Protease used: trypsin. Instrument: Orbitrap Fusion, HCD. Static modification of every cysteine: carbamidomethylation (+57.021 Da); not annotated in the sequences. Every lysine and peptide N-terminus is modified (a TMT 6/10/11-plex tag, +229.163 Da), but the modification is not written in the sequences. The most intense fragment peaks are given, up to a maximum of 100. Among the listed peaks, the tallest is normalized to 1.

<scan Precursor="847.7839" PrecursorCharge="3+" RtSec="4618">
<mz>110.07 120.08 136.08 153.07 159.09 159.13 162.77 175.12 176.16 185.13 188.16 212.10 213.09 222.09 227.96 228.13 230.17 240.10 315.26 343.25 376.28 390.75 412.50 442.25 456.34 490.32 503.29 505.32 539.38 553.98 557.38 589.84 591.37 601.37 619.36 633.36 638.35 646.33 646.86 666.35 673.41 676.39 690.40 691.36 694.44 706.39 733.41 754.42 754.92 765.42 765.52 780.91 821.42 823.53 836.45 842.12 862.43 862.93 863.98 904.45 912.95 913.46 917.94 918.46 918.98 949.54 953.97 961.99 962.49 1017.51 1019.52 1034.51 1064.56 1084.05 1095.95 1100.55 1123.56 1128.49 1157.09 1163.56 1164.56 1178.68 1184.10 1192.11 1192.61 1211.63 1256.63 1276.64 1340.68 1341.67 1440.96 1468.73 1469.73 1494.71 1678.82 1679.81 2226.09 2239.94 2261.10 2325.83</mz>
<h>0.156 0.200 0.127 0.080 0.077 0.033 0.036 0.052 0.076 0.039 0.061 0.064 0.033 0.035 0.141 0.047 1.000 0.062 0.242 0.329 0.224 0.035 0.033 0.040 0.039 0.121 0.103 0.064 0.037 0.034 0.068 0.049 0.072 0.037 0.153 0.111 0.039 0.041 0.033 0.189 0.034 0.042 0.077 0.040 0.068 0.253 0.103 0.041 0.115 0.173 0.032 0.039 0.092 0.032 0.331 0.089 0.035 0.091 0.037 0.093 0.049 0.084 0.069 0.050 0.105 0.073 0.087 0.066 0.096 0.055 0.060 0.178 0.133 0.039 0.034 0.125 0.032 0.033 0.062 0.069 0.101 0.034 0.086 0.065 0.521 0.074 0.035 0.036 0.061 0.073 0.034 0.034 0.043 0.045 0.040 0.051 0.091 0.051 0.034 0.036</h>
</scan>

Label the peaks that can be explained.
376.28 y1; 505.32 y2; 706.39 y4; 821.42 y5; 1178.68 y6; 589.84 y6(2+); 633.36 y7(2+); 754.42 y9(2+); 343.25 b1; 490.32 b2; 619.36 b3; 676.39 b4; 733.41 b5; 1034.51 b7; 1163.56 b8; 1276.64 b9; 961.99 b13(2+); 1017.51 y14-18(2+); 315.26 a1; 591.37 a3; 842.12 precursor-17(3+); 673.41 int ISKD; 120.08 immonium F; 159.09 immonium W; 230.17 intact tag; 962.49 b13(2+) isotope

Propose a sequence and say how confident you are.
* LFEGGWDEISKDSNEK	99%

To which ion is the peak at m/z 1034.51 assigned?
Ion b7 is the peak at m/z 1034.51: the first 7 residues (LFEGGWD), charge 1+.